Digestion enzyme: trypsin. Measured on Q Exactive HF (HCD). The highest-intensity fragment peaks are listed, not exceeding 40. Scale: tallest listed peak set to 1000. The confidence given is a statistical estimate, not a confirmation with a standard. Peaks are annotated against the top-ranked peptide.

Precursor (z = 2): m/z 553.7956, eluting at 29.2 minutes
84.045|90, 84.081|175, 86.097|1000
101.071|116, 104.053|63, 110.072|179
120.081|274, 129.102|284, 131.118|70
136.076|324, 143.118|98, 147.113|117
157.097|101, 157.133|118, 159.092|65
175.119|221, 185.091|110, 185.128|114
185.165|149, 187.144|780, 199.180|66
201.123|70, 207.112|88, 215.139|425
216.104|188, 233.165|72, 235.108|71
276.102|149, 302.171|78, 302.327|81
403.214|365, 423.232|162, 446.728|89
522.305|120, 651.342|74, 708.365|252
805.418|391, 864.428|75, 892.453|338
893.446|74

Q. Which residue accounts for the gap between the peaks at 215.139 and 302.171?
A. Spacing 87.032 -> serine (S), residue mass 87.032.

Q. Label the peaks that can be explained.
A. 175.12 = y1 +R, 522.31 = y4 +YIA, 651.34 = y5 +E, 708.37 = y6 +G, 805.42 = y7 +P, 403.21 = y7^2+, 892.45 = y8 +S, 446.73 = y8^2+, 215.14 = b2 +TL, 302.17 = b3 +S, 187.14 = a2, 157.10 = int SP-CO, 157.13 = int IA-CO, 185.09 = int SP, 185.13 = int IA, 201.12 = int LS, 84.05 = imm(E-H2O), 86.10 = imm(L/I), 136.08 = imm(Y)

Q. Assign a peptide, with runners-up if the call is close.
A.
- TLSPGEYIAR, probability 99%

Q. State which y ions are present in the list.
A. y1, y4, y5, y6, y7 and y8.

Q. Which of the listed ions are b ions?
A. b2 and b3.

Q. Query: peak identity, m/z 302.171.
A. The ion observed at m/z 302.171 is b3. It represents the first 3 residues (TLS), charge 1+.